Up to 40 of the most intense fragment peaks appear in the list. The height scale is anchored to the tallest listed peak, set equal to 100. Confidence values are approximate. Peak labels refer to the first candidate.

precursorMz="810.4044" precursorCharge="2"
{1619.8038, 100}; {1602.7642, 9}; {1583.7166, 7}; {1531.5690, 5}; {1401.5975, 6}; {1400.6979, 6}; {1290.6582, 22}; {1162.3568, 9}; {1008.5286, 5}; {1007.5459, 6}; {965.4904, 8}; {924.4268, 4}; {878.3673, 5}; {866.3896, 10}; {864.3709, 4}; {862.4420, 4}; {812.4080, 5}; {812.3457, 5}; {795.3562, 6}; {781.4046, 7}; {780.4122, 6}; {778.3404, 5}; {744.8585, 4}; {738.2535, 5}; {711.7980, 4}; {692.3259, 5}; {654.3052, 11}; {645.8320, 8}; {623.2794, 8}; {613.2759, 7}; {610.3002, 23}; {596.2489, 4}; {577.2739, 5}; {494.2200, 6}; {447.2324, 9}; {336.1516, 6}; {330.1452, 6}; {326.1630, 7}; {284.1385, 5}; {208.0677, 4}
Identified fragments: 1619.8038 -> precursor; 610.3002 -> y4; 1290.6582 -> y10; 447.2324 -> y3; 645.8320 -> y10^2; 613.2759 -> b5; 330.1452 -> b3; 780.4122 -> y6; 1007.5459 -> y8; 862.4420 -> y7-17; 596.2489 -> b5-17; 744.8585 -> y12-17^2
Putative peptide: NSQPWQVAVYYHK
Chance of being right: 0.90
Modified residues: none
Molecular formula: C76H106N20O20
Theoretical neutral mass: 1618.7892 Da
Error: +3.1 ppm
Intensity explained: 54%
Cleavages seen: 5 of 12
Protein's organism: Mus musculus
Observed mass: 1618.794 Da
Residues the ladder does not order: N1-Q3, P4-W5, Q6-V7, A8-V9, Y11-K13

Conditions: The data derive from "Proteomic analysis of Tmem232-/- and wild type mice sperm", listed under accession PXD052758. The sample was taken from Mus musculus. The sample was digested using trypsin. Spectra from timsTOF Pro. Peaks come from MaxQuant's processed lists, in which most multiply charged fragments are given as 1+.